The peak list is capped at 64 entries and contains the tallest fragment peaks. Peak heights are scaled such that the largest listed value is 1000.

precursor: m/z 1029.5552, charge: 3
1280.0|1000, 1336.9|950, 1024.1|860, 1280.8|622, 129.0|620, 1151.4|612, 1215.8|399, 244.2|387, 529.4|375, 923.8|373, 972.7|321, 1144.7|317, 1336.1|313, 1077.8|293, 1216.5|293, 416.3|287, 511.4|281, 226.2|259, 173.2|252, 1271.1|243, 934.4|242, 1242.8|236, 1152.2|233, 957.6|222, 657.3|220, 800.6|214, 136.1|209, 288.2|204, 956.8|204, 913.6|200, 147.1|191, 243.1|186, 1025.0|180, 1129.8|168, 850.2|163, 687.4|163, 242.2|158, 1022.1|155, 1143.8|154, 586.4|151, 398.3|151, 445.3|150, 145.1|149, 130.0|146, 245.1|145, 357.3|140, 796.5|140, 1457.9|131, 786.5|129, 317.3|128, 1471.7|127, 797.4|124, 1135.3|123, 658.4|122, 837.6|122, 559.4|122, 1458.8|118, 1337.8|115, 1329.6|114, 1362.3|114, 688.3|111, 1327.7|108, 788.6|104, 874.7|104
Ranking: {"TADKLQEFLQTLREGDLTNLLQNQAVK": "confident, 99%"}
Modifications: none
Chemical formula: C134H224N38O45
Precursor mass error: +1.0 ppm
Intensity explained: 47%
From protein: Fanconi anemia group I protein (FANCI, Q9NVI1)
Protein positions: 13-39
Taxon: Homo sapiens
Measured neutral mass: 3085.644 Da
Peak assignments:
mz,ion
1280.0,y_22++
129.0,y_1-H2O
1151.4,y_20++
1215.8,y_21++
529.4,b_5
923.8,b_16++
1336.1,y_23++
1077.8,y_19++
416.3,b_4
511.4,b_5-H2O
173.2,b_2
657.3,b_6
800.6,y_7
288.2,b_3
913.6,y_8
147.1,y_1
850.2,y_15++
687.4,y_6
398.3,b_4-H2O
445.3,y_4
145.1,a_2
1457.9,y_25++
786.5,b_7
317.3,y_3
1135.3,b_20-H2O++
658.4,b_6 isotope
837.6,b_14++
559.4,y_5

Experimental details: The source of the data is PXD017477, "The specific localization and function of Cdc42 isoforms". The biological source of the sample is Homo sapiens. Protease: trypsin. Fragment spectra were generated by HCD and measured on Orbitrap Fusion. Fragment tolerance: 0.5 m/z.